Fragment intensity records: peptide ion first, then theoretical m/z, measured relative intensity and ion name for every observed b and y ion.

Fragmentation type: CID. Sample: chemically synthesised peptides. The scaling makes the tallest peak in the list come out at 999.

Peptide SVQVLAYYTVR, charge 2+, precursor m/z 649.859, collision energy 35
1. [187.108, 16] "b2"
2. [274.187, 233] "y2"
3. [315.166, 175] "b3"
4. [351.184, 2] "y5^2"
5. [375.235, 280] "y3"
6. [414.235, 230] "b4"
7. [443.245, 28] "y7^2"
8. [527.319, 527] "b5"
9. [538.298, 582] "y4"
10. [556.809, 638] "y9^2"
11. [598.356, 615] "b6"
12. [606.343, 54] "y10^2"
13. [701.362, 936] "y5"
14. [761.419, 376] "b7"
15. [772.399, 999] "y6"
16. [885.483, 482] "y7"
17. [924.483, 248] "b8"
18. [984.551, 254] "y8"
19. [1025.530, 359] "b9"
20. [1112.610, 75] "y9"
21. [1124.599, 26] "b10"

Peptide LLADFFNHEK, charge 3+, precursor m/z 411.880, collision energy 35
1. [147.113, 2] "y1"
2. [207.111, 1] "y3^2"
3. [227.175, 78] "b2"
4. [264.132, 1] "y4^2"
5. [276.155, 4] "y2"
6. [298.213, 3] "b3"
7. [337.666, 3] "y5^2"
8. [468.714, 28] "y7^2"
9. [479.743, 1] "b8^2"
10. [504.233, 999] "y8^2"
11. [527.257, 14] "y4"
12. [544.264, 3] "b9^2"
13. [560.775, 204] "y9^2"
14. [674.326, 8] "y5"
15. [707.376, 1] "b6"
16. [821.394, 4] "y6"
17. [821.419, 4] "b7"
18. [936.421, 1] "y7"
19. [958.478, 1] "b8"
20. [1007.458, 1] "y8"

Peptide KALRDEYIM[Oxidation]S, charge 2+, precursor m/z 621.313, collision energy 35
1. [200.139, 6] "b2"
2. [253.085, 192] "y2"
3. [313.223, 5] "b3"
4. [357.201, 3] "b6^2"
5. [366.169, 73] "y3"
6. [438.732, 29] "b7^2"
7. [465.205, 9] "y7^2"
8. [469.325, 60] "b4"
9. [495.274, 197] "b8^2"
10. [529.233, 59] "y4"
11. [557.266, 12] "y9^2"
12. [568.792, 999] "b9^2"
13. [584.352, 180] "b5"
14. [658.275, 37] "y5"
15. [713.394, 151] "b6"
16. [773.302, 7] "y6"
17. [876.457, 209] "b7"
18. [929.403, 22] "y7"
19. [989.541, 579] "b8"
20. [1042.487, 48] "y8"
21. [1113.525, 113] "y9"
22. [1136.577, 2] "b9"

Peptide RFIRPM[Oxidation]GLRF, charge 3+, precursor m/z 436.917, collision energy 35
1. [152.592, 8] "b2^2"
2. [166.086, 128] "y1"
3. [209.134, 1] "b3^2"
4. [218.139, 7] "y3^2"
5. [287.185, 250] "b4^2"
6. [304.177, 53] "b2"
7. [320.168, 15] "y5^2"
8. [322.187, 92] "y2"
9. [335.711, 18] "b5^2"
10. [368.694, 250] "y6^2"
11. [409.229, 99] "b6^2"
12. [417.261, 999] "b3"
13. [446.745, 27] "y7^2"
14. [492.293, 185] "y4"
15. [494.281, 115] "b8^2"
16. [503.287, 180] "y8^2"
17. [572.332, 65] "b9^2"
18. [573.362, 54] "b4"
19. [576.821, 176] "y9^2"
20. [639.328, 28] "y5"
21. [670.415, 9] "b5"
22. [736.381, 47] "y6"
23. [987.556, 1] "b8"

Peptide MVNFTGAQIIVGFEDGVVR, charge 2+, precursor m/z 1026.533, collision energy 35
1. [345.159, 23] "b3"
2. [373.256, 12] "y3"
3. [430.277, 84] "y4"
4. [489.256, 5] "y9^2"
5. [492.228, 27] "b4"
6. [545.304, 64] "y5"
7. [593.275, 36] "b5"
8. [602.340, 18] "y11^2"
9. [650.297, 22] "b6"
10. [666.370, 15] "y12^2"
11. [674.347, 163] "y6"
12. [721.334, 42] "b7"
13. [730.399, 19] "y14^2"
14. [821.415, 175] "y7"
15. [849.392, 83] "b8"
16. [854.457, 41] "y16^2"
17. [878.437, 999] "y8"
18. [911.478, 89] "y17^2"
19. [962.476, 234] "b9"
20. [977.505, 416] "y9"
21. [1075.560, 190] "b10"
22. [1090.589, 423] "y10"
23. [1174.629, 407] "b11"
24. [1203.673, 219] "y11"
25. [1231.650, 95] "b12"
26. [1331.732, 118] "y12"
27. [1378.719, 105] "b13"
28. [1402.769, 57] "y13"
29. [1459.790, 156] "y14"
30. [1507.761, 28] "b14"
31. [1560.838, 71] "y15"
32. [1622.788, 29] "b15"
33. [1679.810, 9] "b16"
34. [1707.906, 25] "y16"
35. [1778.878, 40] "b17"
36. [1821.949, 12] "y17"
37. [1877.947, 27] "b18"

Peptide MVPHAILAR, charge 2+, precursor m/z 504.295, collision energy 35
1. [175.119, 14] "y1"
2. [231.116, 30] "b2"
3. [233.118, 26] "b4^2"
4. [246.156, 13] "y2"
5. [272.184, 19] "y5^2"
6. [325.178, 2] "b6^2"
7. [328.169, 4] "b3"
8. [340.714, 35] "y6^2"
9. [359.240, 17] "y3"
10. [389.240, 999] "y7^2"
11. [417.239, 13] "b8^2"
12. [465.228, 12] "b4"
13. [472.324, 83] "y4"
14. [536.265, 20] "b5"
15. [543.361, 48] "y5"
16. [649.349, 13] "b6"
17. [680.420, 15] "y6"
18. [762.433, 21] "b7"
19. [777.473, 175] "y7"
20. [833.470, 14] "b8"
21. [876.541, 4] "y8"